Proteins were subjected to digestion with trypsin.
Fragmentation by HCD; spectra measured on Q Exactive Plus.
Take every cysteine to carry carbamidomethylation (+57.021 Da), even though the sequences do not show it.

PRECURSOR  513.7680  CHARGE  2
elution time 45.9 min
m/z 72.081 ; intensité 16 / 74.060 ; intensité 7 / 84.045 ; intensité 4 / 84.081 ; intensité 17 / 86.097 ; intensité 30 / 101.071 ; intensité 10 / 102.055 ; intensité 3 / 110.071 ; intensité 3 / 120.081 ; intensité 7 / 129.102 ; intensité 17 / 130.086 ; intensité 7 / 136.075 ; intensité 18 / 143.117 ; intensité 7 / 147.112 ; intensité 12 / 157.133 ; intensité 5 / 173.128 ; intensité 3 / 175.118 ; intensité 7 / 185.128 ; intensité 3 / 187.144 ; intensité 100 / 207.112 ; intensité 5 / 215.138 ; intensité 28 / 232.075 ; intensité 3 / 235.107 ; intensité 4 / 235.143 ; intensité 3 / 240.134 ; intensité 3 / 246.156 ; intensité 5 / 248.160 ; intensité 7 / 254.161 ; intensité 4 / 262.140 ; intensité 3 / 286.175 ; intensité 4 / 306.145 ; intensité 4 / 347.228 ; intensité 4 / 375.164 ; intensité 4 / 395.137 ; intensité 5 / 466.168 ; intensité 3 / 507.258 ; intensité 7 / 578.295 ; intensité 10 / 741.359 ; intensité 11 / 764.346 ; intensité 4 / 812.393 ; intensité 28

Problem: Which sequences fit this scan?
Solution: TLAYACVTK (prob. 0.99)

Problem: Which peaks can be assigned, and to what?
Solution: 72.08 immonium V, 74.06 a1, 84.08 immonium K-NH3, 86.10 immonium L/I, 129.10 y1-H2O, 130.09 y1-NH3, 136.08 immonium Y, 147.11 y1, 157.13 LA-CO internal, 185.13 LA internal, 187.14 a2, 207.11 AY-CO internal, 215.14 b2, 232.08 AC internal, 235.11 AY internal, 248.16 y2, 286.18 b3, 306.15 AYA internal, 347.23 y3, 395.14 YAC internal, 507.26 y4, 578.30 y5, 741.36 y6, 812.39 y7